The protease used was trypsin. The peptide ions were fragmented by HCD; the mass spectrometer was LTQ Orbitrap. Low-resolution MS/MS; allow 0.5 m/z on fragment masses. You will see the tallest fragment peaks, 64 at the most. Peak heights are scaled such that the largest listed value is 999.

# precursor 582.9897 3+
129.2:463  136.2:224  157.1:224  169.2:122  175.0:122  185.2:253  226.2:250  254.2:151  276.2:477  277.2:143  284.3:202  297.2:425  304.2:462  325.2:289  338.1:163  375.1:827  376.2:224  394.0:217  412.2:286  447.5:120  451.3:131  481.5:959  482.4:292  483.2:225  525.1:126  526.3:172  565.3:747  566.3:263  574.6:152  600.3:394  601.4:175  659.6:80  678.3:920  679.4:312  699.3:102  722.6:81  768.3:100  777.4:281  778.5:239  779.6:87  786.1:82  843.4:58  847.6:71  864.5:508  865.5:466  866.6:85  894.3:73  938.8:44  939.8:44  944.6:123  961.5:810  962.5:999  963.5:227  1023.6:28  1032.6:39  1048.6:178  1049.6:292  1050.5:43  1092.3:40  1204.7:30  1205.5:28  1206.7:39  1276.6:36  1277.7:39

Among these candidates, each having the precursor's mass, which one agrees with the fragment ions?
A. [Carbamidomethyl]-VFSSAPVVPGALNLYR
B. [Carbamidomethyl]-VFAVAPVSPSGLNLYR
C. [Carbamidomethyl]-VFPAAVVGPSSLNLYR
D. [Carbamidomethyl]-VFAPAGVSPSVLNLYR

It's D: [Carbamidomethyl]-VFAPAGVSPSVLNLYR. Totals of matched b and y ions: 13 for A, 13 for B, 11 for C and 22 for D.

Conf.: very likely
What each peak is:
- y1 +R, 175.0
- y2 +Y, 338.1
- y3 +L, 451.3
- y3++, 226.2
- y4 +N, 565.3
- y5 +L, 678.3
- y6 +V, 777.4
- y7 +S, 864.5
- y8 +P, 961.5
- y8++, 481.5
- y9 +S, 1048.6
- y10++ +V, 574.6
- y11 +G, 1204.7
- y14++ +APA, 722.6
- b2 +[Carbamidomethyl]-VF, 304.2
- b3 +A, 375.1
- b6 +PAG, 600.3
- b7 +V, 699.3
- b8++ +S, 394.0
- y7-NH3, 847.6
- b11-H2O++, 526.3
- a2, 276.2
- b1 or y1-H2O, 157.1
- b3 iso1, 376.2
- y4 iso1, 566.3
- b6 iso1, 601.4
- y5 iso1, 679.4
- y11 iso1, 1205.5